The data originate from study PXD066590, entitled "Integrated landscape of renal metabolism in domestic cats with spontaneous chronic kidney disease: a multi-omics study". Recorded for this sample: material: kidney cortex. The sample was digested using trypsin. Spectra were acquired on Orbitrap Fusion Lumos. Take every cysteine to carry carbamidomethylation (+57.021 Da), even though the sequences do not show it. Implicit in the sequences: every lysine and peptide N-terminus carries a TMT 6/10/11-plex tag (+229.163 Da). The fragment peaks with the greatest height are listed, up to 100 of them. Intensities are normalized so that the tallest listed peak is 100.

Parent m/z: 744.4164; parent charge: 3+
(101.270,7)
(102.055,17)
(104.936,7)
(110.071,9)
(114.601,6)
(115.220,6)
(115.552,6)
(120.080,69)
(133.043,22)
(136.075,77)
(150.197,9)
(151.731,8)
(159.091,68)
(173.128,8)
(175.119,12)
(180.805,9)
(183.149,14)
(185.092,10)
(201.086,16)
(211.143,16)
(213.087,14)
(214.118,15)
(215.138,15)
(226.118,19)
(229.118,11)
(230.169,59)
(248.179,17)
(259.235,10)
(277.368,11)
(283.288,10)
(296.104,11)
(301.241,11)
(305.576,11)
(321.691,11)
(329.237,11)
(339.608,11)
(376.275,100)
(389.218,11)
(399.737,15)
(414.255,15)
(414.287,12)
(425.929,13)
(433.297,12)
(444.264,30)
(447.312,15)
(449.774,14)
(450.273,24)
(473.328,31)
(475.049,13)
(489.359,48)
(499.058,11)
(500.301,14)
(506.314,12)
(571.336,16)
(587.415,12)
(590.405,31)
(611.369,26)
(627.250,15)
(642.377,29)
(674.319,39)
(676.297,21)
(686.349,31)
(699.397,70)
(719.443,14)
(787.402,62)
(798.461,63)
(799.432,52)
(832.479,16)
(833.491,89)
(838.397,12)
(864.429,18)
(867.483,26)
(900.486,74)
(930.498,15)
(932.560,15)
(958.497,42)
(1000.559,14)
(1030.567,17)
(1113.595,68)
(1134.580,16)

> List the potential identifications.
{"VN[Deamidated]DDIIVNWVNETLK": "secure, 99%"}

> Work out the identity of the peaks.
102.06 [immonium E] | 159.09 [immonium W] | 230.17 [tag ion] | 301.24 [a1] | 329.24 [b1] | 376.28 [y1] | 444.26 [b2] | 489.36 [y2] | 590.41 [y3] | 674.32 [b4] | 719.44 [y4] | 787.40 [b5] | 833.49 [y5] | 900.49 [b6] | 932.56 [y6] | 1113.60 [b8]

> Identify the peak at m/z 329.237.
m/z 329.237 represents b1, namely the first residue (V), charge 1+.

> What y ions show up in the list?
y1, y2, y3, y4, y5 and y6.

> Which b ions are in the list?
b1, b2, b4, b5, b6 and b8.

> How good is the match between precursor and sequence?
We calculate m/z 744.4156, so the error is +1.0 ppm.